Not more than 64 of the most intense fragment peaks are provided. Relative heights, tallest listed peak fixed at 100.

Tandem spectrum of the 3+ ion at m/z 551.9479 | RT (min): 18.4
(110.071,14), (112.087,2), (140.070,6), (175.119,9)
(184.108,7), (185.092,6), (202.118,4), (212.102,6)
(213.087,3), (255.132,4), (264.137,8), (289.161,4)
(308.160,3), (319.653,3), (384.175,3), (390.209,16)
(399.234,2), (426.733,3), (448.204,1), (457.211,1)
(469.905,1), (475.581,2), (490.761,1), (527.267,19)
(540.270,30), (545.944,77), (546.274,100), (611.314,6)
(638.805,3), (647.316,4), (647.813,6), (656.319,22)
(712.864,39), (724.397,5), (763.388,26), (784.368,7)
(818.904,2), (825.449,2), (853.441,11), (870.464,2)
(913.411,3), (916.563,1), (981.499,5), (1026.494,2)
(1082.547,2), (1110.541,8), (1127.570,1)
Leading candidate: QTIERLEQEHTNR
Match probability: 99%
Calculated mass: 1652.8230 Da | Mass error: -0.7 ppm | Matched intensity: 83% | Protein match: STE20-like serine/threonine-protein kinase (SLK, Q9H2G2) | Observed mass: 1652.822 Da | Order not shown by the fragments: I3-R5, Q8-E9
What each peak is:
175.119 y_1 +R
289.161 y_2 +N
390.209 y_3 +T
527.267 y_4 +H
264.137 y_4²⁺
784.368 y_6 +QE
913.411 y_7 +E
457.211 y_7²⁺
1026.494 y_8 +L
712.864 y_11²⁺ +IER
475.581 y_11³⁺
763.388 y_12²⁺ +T
870.464 b_7
1127.570 b_9 +QE
255.132 y_4-H2O²⁺
319.653 y_5-H2O²⁺
384.175 y_6-NH3²⁺
448.204 y_7-H2O²⁺
647.316 y_10-H2O²⁺
647.813 y_10-NH3²⁺
212.102 b_2-H2O
213.087 b_2-NH3
611.314 b_5-NH3
724.397 b_6-NH3
853.441 b_7-NH3
426.733 b_7-H2O²⁺
981.499 b_8-NH3
490.761 b_8-H2O²⁺
1110.541 b_9-NH3
202.118 a_2
545.944 precursor-H2O³⁺
546.274 precursor-NH3³⁺
399.234 int(IER)
110.071 H immonium
112.087 R-NH3 immonium

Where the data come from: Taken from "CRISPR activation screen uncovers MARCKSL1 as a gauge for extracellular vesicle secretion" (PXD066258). Organism: Homo sapiens. The study asks how cells balance plasma membrane budding and late endosome fusion in extracellular vesicle release, following up a CRISPRa screen that identified MARCKSL1 as a regulator of CD63 surface display. These runs are gel bands from TurboID proximity biotinylation pull-downs used to find MARCKSL1 interaction partners in human cells. Digestion: trypsin. MS2 fragmentation method: HCD.